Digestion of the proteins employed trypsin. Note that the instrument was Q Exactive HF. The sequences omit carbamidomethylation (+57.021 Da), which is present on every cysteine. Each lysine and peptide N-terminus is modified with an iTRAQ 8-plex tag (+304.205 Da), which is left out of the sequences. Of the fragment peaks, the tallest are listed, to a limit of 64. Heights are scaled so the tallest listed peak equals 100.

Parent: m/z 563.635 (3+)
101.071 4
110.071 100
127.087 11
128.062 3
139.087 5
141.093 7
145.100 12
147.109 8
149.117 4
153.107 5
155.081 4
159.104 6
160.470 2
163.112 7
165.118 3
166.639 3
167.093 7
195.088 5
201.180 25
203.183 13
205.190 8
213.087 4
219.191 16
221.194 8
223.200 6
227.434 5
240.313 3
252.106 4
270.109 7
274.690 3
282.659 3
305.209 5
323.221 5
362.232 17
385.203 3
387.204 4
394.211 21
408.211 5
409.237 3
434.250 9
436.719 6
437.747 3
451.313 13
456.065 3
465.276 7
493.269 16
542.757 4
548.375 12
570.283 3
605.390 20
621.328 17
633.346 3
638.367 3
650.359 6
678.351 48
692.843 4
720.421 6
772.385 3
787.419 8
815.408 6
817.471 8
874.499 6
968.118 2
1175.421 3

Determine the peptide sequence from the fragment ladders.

Charge 3+ and m/z 563.635 put the neutral mass of the precursor at 1687.883 Da.

Starting from water plus a proton (19.018), the y series reads from the C-terminus:
y1 451.313: +432.295 = K(+304.21)
y2 548.375: +97.062 = P
y3 605.390: +57.015 = G
y4 720.421: +115.031 = D
y5 817.471: +97.050 = P
y6 874.499: +57.028 = G
Interval from the last y ion to the full peptide (MH+): 814.39 = an unresolved gap

b ions: N-terminus first, starting mass one proton (1.007):
b1 362.232: +361.225 = G with the terminal +304.21
b2 493.269: +131.037 = M
b? 621.328: +128.059 = a gap that fits Q, or A + G (order open)
b? 678.351: +57.023 = G
b? 815.408: +137.057 = H

Putting the steps together: GM[128.059 Da]GHGPDGPK. This is not a full sequence.

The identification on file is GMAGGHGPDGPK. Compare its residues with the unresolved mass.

128.059: AG, 128.059 by calculation
Total: 1687.893 Da calculated, 1687.883 Da from the precursor.

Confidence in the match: 0.99
What each peak is:
110.071,immonium H
127.087,GP-CO internal
155.081,GP internal
167.093,GH-CO internal
195.088,GH internal
213.087,PD internal
252.106,GGH internal
270.109,GPD internal
274.690,y2++
305.209,cleaved tag
362.232,b1
408.211,b6++
409.237,y5++
436.719,b7++
437.747,y6++
451.313,y1
465.276,a2
493.269,b2
542.757,b9++
548.375,y2
605.390,y3
621.328,b4
650.359,a5
678.351,b5
720.421,y4
787.419,a6
815.408,b6
817.471,y5
874.499,y6